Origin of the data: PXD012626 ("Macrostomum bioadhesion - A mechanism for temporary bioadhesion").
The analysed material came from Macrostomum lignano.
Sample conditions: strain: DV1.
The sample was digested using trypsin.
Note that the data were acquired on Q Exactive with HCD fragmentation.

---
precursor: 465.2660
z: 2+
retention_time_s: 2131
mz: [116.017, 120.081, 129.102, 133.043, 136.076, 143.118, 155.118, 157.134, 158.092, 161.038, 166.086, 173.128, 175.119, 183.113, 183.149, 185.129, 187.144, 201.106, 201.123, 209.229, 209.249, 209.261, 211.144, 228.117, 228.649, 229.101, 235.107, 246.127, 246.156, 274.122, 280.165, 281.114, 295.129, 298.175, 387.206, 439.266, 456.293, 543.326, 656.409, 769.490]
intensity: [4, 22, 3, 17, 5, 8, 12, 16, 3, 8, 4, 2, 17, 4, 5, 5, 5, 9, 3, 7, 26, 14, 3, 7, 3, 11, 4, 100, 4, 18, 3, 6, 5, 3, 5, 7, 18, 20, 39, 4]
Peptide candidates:
  C[+57.0215]LLSPLAR [near certain]
Mods: carbamidomethylation on C1; Theoretical neutral mass: 928.5164 Da; Error: +1.1 ppm; Neutral mass: 928.517 Da
Annotation: 133.043 a(1), 157.134 int LA-CO, 158.092 y(1)-NH3, 173.128 int LS-CO, 175.119 y(1), 183.113 int LS-H2O, 183.149 int PL-CO, 185.129 int LA, 201.123 int LS, 211.144 int PL, 228.649 y(4)^2, 246.127 a(2), 246.156 y(2), 274.122 b(2), 280.165 int LSP-H2O, 298.175 int LSP, 387.206 b(3), 439.266 y(4)-NH3, 456.293 y(4), 543.326 y(5), 656.409 y(6), 769.490 y(7)